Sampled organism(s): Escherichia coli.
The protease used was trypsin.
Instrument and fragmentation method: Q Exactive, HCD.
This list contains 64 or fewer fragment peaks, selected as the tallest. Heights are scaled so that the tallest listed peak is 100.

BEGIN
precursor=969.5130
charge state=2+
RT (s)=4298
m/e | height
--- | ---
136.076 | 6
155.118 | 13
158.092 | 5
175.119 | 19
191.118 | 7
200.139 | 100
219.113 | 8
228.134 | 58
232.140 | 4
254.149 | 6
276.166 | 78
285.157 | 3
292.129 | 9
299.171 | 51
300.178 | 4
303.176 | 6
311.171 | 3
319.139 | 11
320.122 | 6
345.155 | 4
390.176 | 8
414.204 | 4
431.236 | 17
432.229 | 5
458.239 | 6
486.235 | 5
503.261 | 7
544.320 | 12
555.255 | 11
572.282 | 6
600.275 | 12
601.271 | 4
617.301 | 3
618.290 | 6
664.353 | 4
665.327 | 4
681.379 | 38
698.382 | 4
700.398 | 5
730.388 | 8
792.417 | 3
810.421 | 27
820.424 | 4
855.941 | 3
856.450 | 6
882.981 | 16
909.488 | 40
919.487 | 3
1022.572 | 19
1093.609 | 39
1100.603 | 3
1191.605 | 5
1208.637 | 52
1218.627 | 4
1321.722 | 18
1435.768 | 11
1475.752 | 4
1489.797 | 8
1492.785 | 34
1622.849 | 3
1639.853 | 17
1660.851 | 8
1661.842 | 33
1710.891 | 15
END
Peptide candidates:
#1 [Carbamidomethyl]-GIAFGNIDAIVEHIQQR (65%)
Measured neutral mass: 1937.011 Da
Labelled peaks: 175.119 is y1; 303.176 is y2; 431.236 is y3; 544.320 is y4; 681.379 is y5; 810.421 is y6; 909.488 is y7; 1022.572 is y8; 1093.609 is y9; 1208.637 is y10; 1321.722 is y11; 1435.768 is y12; 1492.785 is y13; 1639.853 is y14; 820.424 is y14^2+; 1710.891 is y15; 855.941 is y15^2+; 228.134 is b2; 299.171 is b3; 503.261 is b5; 617.301 is b6; 730.388 is b7; 158.092 is y1-NH3; 414.204 is y3-NH3; 664.353 is y5-NH3; 792.417 is y6-H2O; 1191.605 is y10-NH3; 1475.752 is y13-NH3; 600.275 is b6-NH3; 200.139 is a2; 191.118 is int(AF-CO); 219.113 is int(AF); 285.157 is int(GNI); 319.139 is int(FGN); 390.176 is int(AFGN); 856.450 is y15^2+ 13C